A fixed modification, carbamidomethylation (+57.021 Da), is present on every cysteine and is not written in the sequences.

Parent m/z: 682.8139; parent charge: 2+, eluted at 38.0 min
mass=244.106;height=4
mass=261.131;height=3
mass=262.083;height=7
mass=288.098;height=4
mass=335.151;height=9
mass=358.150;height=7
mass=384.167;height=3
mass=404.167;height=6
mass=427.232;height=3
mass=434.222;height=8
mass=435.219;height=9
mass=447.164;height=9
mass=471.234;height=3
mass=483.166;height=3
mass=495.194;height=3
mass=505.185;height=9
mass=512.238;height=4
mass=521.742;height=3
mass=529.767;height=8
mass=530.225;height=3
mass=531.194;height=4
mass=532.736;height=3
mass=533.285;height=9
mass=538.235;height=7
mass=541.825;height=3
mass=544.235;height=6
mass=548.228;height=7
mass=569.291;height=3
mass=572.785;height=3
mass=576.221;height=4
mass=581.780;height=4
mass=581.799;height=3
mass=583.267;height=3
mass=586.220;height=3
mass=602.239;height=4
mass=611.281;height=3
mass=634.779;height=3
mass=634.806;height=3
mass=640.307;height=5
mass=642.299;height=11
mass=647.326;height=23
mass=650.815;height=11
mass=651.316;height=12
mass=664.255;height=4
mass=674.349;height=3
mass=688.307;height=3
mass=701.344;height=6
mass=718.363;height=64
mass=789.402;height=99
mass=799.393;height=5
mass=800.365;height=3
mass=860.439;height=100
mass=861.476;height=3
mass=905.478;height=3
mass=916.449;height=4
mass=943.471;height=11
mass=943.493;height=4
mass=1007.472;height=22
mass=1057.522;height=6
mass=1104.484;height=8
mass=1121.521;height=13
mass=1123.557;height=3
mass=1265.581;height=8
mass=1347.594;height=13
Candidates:
  GWNM[+15.9949]AAANVVCR 99%
PTMs: oxidation on M4
Calculated mass: 1363.6125 Da
Share of listed intensity explained: 70%
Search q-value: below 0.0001
Fragment matches: 244.106 -> b2, 262.083 -> internal-NM[+15.9949], 335.151 -> y2, 358.150 -> b3, 434.222 -> y3, 505.185 -> b4, 533.285 -> y4, 548.228 -> a5, 576.221 -> b5, 647.326 -> y5, 650.815 -> precursor-CH4SO^2, 651.316 -> precursor-CH4SO^2 M+1, 701.344 -> y6-NH3, 718.363 -> y6, 789.402 -> y7, 860.439 -> y8, 943.471 -> y9-CH4SO, 1007.472 -> y9, 1057.522 -> y10-CH4SO, 1104.484 -> y10-NH3, 1121.521 -> y10

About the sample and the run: Protein digestion was performed with trypsin. The mass spectrometer used for acquisition was timsTOF Pro.